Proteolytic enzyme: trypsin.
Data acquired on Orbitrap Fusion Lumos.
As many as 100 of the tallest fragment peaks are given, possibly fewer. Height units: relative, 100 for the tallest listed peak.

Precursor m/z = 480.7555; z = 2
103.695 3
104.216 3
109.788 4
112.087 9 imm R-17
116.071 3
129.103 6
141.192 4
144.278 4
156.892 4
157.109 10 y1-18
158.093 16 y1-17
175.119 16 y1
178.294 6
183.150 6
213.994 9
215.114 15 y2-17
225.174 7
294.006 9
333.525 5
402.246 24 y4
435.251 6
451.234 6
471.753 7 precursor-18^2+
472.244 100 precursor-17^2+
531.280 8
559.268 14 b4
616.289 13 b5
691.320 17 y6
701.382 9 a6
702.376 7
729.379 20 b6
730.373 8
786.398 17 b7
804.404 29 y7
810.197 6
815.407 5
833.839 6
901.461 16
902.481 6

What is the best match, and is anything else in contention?
RIC[Carbamidomethyl]EGLGR (0.99)